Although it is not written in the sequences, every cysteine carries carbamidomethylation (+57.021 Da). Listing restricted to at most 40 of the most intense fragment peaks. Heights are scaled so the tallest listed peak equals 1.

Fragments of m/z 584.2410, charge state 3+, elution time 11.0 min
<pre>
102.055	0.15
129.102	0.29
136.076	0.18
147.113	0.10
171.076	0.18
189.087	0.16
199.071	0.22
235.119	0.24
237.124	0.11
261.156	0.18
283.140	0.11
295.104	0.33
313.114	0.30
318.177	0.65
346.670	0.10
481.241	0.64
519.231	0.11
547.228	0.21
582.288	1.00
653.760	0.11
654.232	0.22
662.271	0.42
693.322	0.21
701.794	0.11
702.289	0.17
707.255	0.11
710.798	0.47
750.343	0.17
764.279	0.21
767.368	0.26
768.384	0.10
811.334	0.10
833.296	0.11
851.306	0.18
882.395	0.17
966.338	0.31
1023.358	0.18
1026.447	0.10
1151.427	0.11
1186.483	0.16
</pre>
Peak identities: a1 102.055, y1-H2O 129.102, Y immonium 136.076, y1 147.113, a2 189.087, b2-H2O 199.071, int PH 235.119, y2 261.156, b3-H2O 313.114, y3 318.177, y6-H2O^2 346.670, y4 481.241, b5-H2O 547.228, y5 582.288, y12-NH3^2 653.760, int PHCGSD 654.232, y12^2 662.271, y6-NH3 693.322, y13-H2O^2 701.794, y13-NH3^2 702.289, b6-H2O 707.255, y13^2 710.798, y7-NH3 750.343, b7-H2O 764.279, y7 767.368, y15^2 811.334, b8-H2O 851.306, y8 882.395, b9-H2O 966.338, b10-H2O 1023.358, y10 1026.447, y11 1186.483
Likeliest peptide: ESNPHCGSDGQTYGNK
Est. probability: 99%
Alternatives: nothing close
Modified residues: only the fixed ones | Matched intensity: 87% | Bonds covered: 12 of 15 | Measured neutral mass: 1749.701 Da

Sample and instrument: Sample conditions: run type: standard. Fragment ions were generated by HCD. No biological sample was used; the peptides were synthesised.